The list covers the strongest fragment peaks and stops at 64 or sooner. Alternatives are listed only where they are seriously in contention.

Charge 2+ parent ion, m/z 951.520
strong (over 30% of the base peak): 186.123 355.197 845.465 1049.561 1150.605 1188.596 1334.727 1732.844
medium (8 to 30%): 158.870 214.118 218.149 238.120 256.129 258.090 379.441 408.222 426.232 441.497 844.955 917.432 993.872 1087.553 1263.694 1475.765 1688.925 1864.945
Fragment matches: {"a2": 186.123, "b2": 214.118, "y2": 218.149, "internal PGT-H2O": 238.120, "internal PGT": 256.129, "internal VPGT": 355.197, "internal PGTVA": 426.232, "y17++": 844.955, "y10": 1049.561, "y11": 1150.605, "y12": 1263.694, "y13": 1334.727, "y17": 1688.925}
Possible peptides: {"NVPGTVALTGGINVDYLAK": 0.90}
PTMs: none; Chemical formula: C85H140N22O27; Matched intensity: 62%; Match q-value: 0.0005; Protein: Candidate secreted effector protein (y62h9a.3, Q9XWT5); Position in protein: 160-178; Residues whose order the peaks leave open: N1-V2, P3-V6, G10-L17, A18-K19

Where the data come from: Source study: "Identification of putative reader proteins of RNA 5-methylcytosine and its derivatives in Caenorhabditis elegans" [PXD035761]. Organism of origin: Caenorhabditis elegans. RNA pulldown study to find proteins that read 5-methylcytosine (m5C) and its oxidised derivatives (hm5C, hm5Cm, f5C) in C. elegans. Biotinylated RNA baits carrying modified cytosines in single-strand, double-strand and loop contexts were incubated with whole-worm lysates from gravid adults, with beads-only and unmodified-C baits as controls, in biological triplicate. Sample details: material: whole worm lysate, RNA bait pulldown; time: gravid adult; medium: NGM plates with E. coli HB101. The digest was prepared with trypsin. Acquisition was done on Q Exactive. Note that fragments of known charge are reported as if singly charged.